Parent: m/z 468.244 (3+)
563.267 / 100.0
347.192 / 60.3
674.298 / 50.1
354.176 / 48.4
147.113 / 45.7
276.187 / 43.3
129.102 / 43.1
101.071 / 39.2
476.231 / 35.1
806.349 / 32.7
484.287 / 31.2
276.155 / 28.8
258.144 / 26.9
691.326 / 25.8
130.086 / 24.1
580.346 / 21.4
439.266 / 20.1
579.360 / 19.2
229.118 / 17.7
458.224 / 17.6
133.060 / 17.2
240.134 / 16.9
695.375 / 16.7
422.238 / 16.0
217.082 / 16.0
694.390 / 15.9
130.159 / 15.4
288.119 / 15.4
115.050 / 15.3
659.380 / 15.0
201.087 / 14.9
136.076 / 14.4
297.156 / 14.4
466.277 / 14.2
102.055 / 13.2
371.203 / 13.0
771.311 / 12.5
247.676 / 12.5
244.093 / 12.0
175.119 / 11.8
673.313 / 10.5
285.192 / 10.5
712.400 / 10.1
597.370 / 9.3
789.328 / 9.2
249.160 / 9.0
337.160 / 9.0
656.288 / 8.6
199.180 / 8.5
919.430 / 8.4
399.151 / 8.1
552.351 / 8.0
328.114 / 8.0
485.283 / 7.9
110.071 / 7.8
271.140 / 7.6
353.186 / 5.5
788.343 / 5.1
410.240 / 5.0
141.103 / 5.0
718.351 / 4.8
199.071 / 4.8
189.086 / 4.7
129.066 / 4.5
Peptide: QK(gg)ILDQSEAEK - firm, 99%
PTMs: a diglycine remnant of ubiquitin on K2 | Theoretical neutral mass: 1401.7100 Da | Cleavages seen: 9 of 10 | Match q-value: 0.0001 | Species: Mus musculus | Order not shown by the fragments: Q1-K2
Ion assignments: 101.07 = a1, 102.06 = immonium E, 129.10 = y1-H2O, 130.09 = y1-NH3, 147.11 = y1, 189.09 = internal-SE-CO, 199.07 = internal-SE-H2O, 201.09 = internal-EA, 217.08 = internal-SE, 229.12 = internal-LD, 244.09 = internal-DQ, 258.14 = y2-H2O, 276.16 = y2, 288.12 = internal-SEA, 337.16 = y6-H2O++, 347.19 = y3, 354.18 = b2-NH3, 371.20 = b2, 458.22 = y4-H2O, 466.28 = b3-H2O, 476.23 = y4, 484.29 = b3, 563.27 = y5, 579.36 = b4-H2O, 580.35 = b4-NH3, 597.37 = b4, 673.31 = y6-H2O, 674.30 = y6-NH3, 691.33 = y6, 694.39 = b5-H2O, 695.38 = b5-NH3, 712.40 = b5, 788.34 = y7-H2O, 789.33 = y7-NH3, 806.35 = y7, 919.43 = y8

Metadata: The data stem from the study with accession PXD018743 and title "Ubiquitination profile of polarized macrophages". Source species: Mus musculus. The sample: material: macrophages; treatment: vehicle (PBS); extract: K-ε-GG ubiquitin remnant peptide enrichment. The proteins were cleaved with trypsin. Instrument used: Q Exactive. Fragmentation used: HCD.